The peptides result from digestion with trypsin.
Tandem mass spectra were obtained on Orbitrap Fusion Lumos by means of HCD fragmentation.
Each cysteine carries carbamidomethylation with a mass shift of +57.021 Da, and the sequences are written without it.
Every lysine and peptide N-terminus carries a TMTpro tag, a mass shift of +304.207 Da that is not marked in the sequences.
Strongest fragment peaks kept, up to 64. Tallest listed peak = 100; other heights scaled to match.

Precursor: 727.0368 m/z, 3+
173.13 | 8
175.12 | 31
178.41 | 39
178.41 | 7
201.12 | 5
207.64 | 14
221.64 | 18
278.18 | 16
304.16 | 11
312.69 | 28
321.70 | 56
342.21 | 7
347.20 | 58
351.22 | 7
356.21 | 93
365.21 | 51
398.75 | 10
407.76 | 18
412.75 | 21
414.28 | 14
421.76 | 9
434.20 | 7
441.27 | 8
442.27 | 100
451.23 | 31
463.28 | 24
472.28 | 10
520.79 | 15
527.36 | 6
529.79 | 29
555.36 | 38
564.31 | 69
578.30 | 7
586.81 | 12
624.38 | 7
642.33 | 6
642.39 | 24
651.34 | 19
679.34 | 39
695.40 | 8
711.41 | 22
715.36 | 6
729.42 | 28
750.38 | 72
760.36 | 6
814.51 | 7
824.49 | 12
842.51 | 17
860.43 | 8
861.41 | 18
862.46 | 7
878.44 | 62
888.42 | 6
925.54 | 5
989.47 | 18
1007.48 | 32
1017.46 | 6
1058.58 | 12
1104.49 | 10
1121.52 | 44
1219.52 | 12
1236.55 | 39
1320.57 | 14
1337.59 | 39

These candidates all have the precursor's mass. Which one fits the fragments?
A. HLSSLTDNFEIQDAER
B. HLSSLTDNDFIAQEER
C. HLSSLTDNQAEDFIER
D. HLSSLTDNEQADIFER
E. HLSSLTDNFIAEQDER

Answer: D

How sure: very high, 99%
Peak labels: 442.27 -> b1+; 356.21 -> b4-H2O++; 750.38 -> y6+; 564.31 -> y4+; 878.44 -> y7+; 321.70 -> b3++; 365.21 -> b4++; 1121.52 -> y9+; 679.34 -> y5+; 1337.59 -> y11+; 1236.55 -> y10+; 555.36 -> b2+; 1007.48 -> y8+; 451.23 -> y3+; 175.12 -> y1+; 529.79 -> b7++; 729.42 -> b4+; 312.69 -> b3-H2O++; 463.28 -> b6-H2O++; 642.39 -> b3+; 711.41 -> b4-H2O+; 412.75 -> b5-H2O++; 651.34 -> b9++; 861.41 -> y7-NH3+; 989.47 -> y8-H2O+; 221.64 -> b1++; 842.51 -> b5+; 278.18 -> b2++; 520.79 -> b7-H2O++; 414.28 -> a1+; 1320.57 -> y11-NH3+; 1058.58 -> b7+; 824.49 -> b5-H2O+; 1219.52 -> y10-NH3+; 586.81 -> b8++; 304.16 -> y2+; 472.28 -> b6++; 1104.49 -> y9-NH3+; 421.76 -> b5++; 173.13 -> int. LS-CO; 860.43 -> y7-H2O+; 434.20 -> y3-NH3+; 814.51 -> a5+; 624.38 -> b3-H2O+; 578.30 -> b8-NH3++; 642.33 -> b9-H2O++; 760.36 -> y13-H2O++; 715.36 -> b10++; 527.36 -> a2+; 925.54 -> b6-H2O+; 201.12 -> int. LS